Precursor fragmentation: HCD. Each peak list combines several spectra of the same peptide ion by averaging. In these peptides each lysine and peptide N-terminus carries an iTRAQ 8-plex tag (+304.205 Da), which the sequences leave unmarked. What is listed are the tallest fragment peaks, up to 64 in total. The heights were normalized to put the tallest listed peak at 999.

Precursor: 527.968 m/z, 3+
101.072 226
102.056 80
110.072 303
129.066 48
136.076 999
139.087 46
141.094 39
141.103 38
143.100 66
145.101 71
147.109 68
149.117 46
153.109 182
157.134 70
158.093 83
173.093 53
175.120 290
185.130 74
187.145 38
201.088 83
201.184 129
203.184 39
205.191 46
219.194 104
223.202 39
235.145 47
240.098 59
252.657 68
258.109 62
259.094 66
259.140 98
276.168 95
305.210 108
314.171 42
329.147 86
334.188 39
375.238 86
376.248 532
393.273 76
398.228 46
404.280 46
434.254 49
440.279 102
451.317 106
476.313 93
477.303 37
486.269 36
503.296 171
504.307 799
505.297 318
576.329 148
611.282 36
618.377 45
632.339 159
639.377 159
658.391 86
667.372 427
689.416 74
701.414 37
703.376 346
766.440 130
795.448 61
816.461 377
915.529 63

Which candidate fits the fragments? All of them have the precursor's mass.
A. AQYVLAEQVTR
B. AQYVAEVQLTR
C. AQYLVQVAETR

Select A (AQYVLAEQVTR). Ion matches (b and y): 12 for A, 8 for B and 7 for C.

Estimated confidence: 0.99
Assignments: 175.12 y1+ | 276.17 y2+ | 375.24 y3+ | 503.30 y4+ | 632.34 y5+ | 703.38 y6+ | 816.46 y7+ | 915.53 y8+ | 376.25 b1+ | 504.31 b2+ | 667.37 b3+ | 766.44 b4+ | 158.09 y1-NH3+ | 259.14 y2-NH3+ | 486.27 y4-NH3+ | 476.31 a2+ | 639.38 a3+ | 157.13 internal-LA-CO | 173.09 internal-AE-CO | 185.13 internal-LA | 201.09 internal-AE | 240.10 internal-EQ-H2O | 258.11 internal-EQ | 314.17 internal-LAE | 329.15 internal-AEQ | 101.07 Q immonium | 102.06 E immonium | 136.08 Y immonium | 305.21 intact tag